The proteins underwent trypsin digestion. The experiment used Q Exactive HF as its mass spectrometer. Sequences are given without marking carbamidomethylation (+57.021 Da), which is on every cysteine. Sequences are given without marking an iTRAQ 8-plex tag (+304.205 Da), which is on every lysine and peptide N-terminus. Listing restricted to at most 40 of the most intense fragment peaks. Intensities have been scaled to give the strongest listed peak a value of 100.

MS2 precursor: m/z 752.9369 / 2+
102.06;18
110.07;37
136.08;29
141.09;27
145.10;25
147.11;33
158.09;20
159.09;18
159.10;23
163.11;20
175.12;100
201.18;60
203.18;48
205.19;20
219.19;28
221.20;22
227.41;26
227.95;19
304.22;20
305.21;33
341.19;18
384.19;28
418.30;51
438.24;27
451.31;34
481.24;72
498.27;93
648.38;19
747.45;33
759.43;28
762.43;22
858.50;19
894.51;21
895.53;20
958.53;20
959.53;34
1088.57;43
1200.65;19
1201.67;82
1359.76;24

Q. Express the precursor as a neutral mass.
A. 1503.859 Da; that is (m/z − 1.00728) times 2.

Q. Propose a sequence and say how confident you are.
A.
1. LETVFIPPER: 0.99

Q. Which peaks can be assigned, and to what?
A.
m/z 175.12: y1 +R
m/z 498.27: y4 +PPE
m/z 958.53: y8
m/z 418.30: b1 +L
m/z 648.38: b3 +ET
m/z 747.45: b4 +V
m/z 894.51: b5 +F
m/z 158.09: y1-NH3
m/z 384.19: y3-NH3
m/z 481.24: y4-NH3
m/z 102.06: Imm-E
m/z 305.21: cleaved tag

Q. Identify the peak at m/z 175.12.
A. The identity of the m/z 175.12 peak is y1: the last residue (R), charge 1+.

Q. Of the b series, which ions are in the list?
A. b1, b3, b4 and b5.

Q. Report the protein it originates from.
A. Uveal autoantigen with coiled-coil domains and ankyrin repeats (A0A8C2RDC9), residues 800 to 809; the same sequence is also encoded elsewhere (other genes: 6).